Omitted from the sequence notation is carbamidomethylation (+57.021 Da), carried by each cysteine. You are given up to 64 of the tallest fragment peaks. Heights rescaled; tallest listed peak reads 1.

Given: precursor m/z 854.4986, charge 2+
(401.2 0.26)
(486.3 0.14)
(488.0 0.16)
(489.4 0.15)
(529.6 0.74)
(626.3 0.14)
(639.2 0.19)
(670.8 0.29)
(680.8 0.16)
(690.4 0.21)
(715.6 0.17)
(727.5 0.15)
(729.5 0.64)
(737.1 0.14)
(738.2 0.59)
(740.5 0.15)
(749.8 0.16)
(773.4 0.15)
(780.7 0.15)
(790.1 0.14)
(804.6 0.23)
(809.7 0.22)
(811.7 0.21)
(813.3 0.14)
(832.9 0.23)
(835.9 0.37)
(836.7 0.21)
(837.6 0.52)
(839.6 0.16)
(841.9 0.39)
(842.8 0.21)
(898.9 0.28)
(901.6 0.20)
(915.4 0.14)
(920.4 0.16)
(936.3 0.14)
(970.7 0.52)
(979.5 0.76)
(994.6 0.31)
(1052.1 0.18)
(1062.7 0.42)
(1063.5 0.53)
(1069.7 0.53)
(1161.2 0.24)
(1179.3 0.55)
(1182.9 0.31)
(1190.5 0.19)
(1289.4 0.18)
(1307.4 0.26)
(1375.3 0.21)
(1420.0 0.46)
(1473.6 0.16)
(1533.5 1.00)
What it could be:
1) YAYQIVLQTVQLLR - confident, 99%
PTMs: none
Monoisotopic mass: 1706.9719 Da
Precursor mass error: +6.3 ppm
Intensity explained: 27%
Cleavages seen: 6 of 13
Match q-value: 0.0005
Protein match: Serine/threonine-protein phosphatase 5 (Os05g0204900, B9FIT3)
Protein positions: 193-206
Taxon: Oryza sativa
Observed mass: 1706.983 Da
Peak labels: 401.2 y3, 529.6 y4, 639.2 b5, 729.5 y6, 839.6 y7-H2O, 970.7 y8, 979.5 b8, 1069.7 y9, 1182.9 y10

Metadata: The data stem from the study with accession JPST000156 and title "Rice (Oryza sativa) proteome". Sample: Oryza sativa. Recorded for this sample: material: undifferentiated cultured cells; extract: tryptic digest; fraction: IEF fraction 5. Digestion: trypsin. Note that the instrument was LTQ Orbitrap. MS2 resolution: low (0.5 m/z tolerance).